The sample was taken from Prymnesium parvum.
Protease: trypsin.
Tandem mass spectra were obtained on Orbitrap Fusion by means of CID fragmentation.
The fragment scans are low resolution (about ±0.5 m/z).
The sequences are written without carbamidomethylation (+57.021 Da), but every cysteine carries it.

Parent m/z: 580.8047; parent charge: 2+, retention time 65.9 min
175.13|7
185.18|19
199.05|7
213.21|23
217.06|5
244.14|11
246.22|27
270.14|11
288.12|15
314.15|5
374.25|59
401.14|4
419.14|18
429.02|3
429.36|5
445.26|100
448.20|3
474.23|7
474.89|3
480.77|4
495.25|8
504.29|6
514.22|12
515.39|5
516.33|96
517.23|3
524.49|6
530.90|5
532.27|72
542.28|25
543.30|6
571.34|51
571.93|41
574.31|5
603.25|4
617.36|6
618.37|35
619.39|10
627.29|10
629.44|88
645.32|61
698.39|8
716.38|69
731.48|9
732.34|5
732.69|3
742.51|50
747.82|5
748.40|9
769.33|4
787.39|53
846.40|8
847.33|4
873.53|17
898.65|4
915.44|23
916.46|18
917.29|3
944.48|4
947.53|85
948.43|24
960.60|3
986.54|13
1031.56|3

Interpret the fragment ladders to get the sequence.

In neutral form, the 2+ precursor at m/z 580.8047 has a mass of 1159.595 Da.

y-ion series, C-terminus onward, starting at 19.018 (water plus a proton):
y1 175.13: +156.11 = R
y2 246.22: +71.09 = A
y3 374.25: +128.03 = K/Q
y4 445.26: +71.01 = A
y5 516.33: +71.07 = A
y6 629.44: +113.11 = L/I
y7 742.51: +113.07 = L/I
y8 873.53: +131.02 = M
y9 944.48: +70.95 = A
Gap from the last y ion to MH+: 216.12 = a gap (could be D + T, or E + S, in either order)

We read the b series from the N-terminus, starting from a proton (1.007):
b2 217.06: +216.05 = a gap (could be D + T, or E + S, in either order)
b3 288.12: +71.06 = A
b4 419.14: +131.02 = M
b5 532.27: +113.13 = L/I
b6 645.32: +113.05 = L/I
b7 716.38: +71.06 = A
b8 787.39: +71.01 = A
b9 915.44: +128.05 = K/Q
b10 986.54: +71.10 = A
(MH+ - H2O) less the final b ion: 156.05 = R

Combined: [216.05]AMLLAA(K/Q)AR. These steps give only the mass of each gap. L is written for L/I.

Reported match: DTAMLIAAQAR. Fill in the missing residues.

The gap of 216.05 is DT, calculated 216.075.
Total: 1159.602 Da calculated, 1159.595 Da from the precursor.

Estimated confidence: secure
Peak labels: y1 175.13, b2-H2O 199.05, b2 217.06, y2 246.22, b3-H2O 270.14, b3 288.12, y3 374.25, b4-H2O 401.14, b4 419.14, y4 445.26, a5 504.29, b5-H2O 514.22, b5-H2O isotope 515.39, y5 516.33, y5 isotope 517.23, b5 532.27, precursor-H2O++ 571.34, a6 617.36, b6-H2O 627.29, y6 629.44, b6 645.32, b7-H2O 698.39, b7 716.38, y7 742.51, b8-H2O 769.33, b8 787.39, y8 873.53, b9 915.44, y9 944.48, b10 986.54